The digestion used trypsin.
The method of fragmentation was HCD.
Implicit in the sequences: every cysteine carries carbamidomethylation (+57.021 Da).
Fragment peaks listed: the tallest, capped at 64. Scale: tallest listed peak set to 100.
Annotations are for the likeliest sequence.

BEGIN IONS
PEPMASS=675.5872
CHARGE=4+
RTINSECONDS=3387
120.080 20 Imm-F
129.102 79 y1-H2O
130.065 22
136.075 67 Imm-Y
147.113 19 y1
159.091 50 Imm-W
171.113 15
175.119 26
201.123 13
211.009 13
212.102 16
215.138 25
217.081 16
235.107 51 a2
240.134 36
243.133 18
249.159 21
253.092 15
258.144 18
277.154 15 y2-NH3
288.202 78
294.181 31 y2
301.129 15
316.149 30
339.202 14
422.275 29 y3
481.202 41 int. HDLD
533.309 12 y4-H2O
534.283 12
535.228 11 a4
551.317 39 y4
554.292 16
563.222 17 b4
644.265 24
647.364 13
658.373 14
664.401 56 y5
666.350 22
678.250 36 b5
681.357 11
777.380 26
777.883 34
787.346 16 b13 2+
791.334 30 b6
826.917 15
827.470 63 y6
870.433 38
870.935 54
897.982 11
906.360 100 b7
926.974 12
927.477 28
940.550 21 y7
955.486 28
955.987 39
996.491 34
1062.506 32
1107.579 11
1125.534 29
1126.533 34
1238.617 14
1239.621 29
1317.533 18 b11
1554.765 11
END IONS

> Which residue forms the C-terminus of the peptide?
Lysine, i.e. K.

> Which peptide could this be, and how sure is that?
{"DFYHDLDPNEAKQWLYLEKFK": "almost certain, 99%"}

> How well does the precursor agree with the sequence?
The calculated value is m/z 675.5840, and the resulting error is +4.8 ppm.

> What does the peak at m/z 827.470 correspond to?
The ion at m/z 827.470 is y6, corresponding to the last 6 residues (YLEKFK), charge 1+.

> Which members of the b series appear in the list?
b4, b5, b6, b7, b11 and b13.